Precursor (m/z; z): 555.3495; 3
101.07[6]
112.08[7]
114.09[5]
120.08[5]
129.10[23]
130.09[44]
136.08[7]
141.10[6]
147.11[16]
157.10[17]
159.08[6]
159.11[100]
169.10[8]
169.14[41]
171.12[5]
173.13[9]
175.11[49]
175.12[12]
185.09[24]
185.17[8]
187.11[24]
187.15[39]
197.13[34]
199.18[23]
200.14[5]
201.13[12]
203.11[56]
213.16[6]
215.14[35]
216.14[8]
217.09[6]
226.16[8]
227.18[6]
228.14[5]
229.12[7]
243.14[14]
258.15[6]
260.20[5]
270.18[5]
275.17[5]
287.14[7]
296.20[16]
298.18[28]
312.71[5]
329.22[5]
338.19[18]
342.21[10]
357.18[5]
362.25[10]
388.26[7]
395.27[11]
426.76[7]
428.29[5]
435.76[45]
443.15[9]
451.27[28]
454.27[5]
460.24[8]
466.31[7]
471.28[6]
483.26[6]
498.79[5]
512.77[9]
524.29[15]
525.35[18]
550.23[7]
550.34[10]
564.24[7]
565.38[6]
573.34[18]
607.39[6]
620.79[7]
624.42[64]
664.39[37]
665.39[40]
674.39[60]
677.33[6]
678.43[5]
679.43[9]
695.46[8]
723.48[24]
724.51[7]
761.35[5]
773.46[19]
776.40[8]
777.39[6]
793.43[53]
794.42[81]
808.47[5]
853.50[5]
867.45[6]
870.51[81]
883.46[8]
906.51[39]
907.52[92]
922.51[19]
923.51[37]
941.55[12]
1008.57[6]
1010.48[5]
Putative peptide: SKLPVVVAPVTGQLQK
Confidence: 99%
Elemental formula: C76H134N20O21; Error: +14.1 ppm; Intensity explained: 32%; Observed mass: 1663.027 Da; Order not fixed by the main ion series: S1-K2, P4-V5, G12-Q13
Ions assigned: imm(Q) (101.07), y(1)-H2O+ (129.10), y(1)-NH3+ (130.09), y(1)+ (147.11), b(2)+ (216.14), y(2)-NH3+ (258.15), int VVA (270.18), y(2)+ (275.17), int TGQ (287.14), int PVV (296.20), int PVT (298.18), b(6)++ (312.71), b(3)+ (329.22), b(7)++ (362.25), y(3)+ (388.26), int PVVV (395.27), y(8)-H2O++ (426.76), y(8)++ (435.76), int PVVVA (466.31), y(9)++ (471.28), int PVTGQ (483.26), b(5)+ (525.35), y(5)+ (573.34), b(6)-NH3+ (607.39), b(6)+ (624.42), y(6)+ (674.39), b(7)+ (723.48), y(7)+ (773.46), y(8)-NH3+ (853.50), y(8)+ (870.51), y(9)+ (941.55)
Looks chimeric with: TTIENVLYR (2+), giving y(1)+ (175.12), b(2)+ (203.11), y(2)+ (338.19), y(3)+ (451.27), y(4)+ (550.34), y(5)+ (664.39), y(6)+ (793.43), y(7)+ (906.51)

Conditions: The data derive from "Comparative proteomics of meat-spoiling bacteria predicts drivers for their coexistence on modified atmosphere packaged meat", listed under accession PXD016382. The sample: material: bacterial cells; medium: meat simulation medium; time: exponential growth phase. The protease here was trypsin. Precursors were fragmented using HCD; instrument: Q Exactive HF-X.